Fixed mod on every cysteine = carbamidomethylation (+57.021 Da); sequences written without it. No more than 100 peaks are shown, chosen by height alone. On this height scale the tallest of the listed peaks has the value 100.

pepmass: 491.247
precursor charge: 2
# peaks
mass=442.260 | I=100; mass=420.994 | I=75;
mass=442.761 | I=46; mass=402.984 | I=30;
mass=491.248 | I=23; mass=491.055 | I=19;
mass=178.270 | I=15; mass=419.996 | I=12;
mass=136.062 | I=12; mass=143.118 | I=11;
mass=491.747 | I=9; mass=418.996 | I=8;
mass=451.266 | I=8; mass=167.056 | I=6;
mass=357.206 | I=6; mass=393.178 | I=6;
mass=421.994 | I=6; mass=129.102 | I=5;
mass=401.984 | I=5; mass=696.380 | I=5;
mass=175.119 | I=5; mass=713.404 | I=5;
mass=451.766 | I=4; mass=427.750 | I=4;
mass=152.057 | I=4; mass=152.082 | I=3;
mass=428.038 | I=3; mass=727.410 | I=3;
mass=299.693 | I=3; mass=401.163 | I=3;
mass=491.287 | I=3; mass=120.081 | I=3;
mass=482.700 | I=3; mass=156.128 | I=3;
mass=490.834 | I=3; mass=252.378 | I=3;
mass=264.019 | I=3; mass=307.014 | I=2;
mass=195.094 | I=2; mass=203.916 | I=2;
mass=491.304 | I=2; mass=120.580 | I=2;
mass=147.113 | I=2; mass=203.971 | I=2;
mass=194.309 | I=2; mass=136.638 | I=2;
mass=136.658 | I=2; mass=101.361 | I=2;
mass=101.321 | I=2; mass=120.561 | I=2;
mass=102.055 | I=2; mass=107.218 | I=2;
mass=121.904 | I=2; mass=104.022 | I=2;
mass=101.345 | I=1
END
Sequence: unknown

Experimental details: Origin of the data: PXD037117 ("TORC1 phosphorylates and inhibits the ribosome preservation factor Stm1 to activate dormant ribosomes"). Species listed for the study: Saccharomyces cerevisiae and Homo sapiens. Sample conditions: extract: phosphopeptides (Fe(III)-IMAC enrichment). Mass spectrometer used: Orbitrap Fusion Lumos.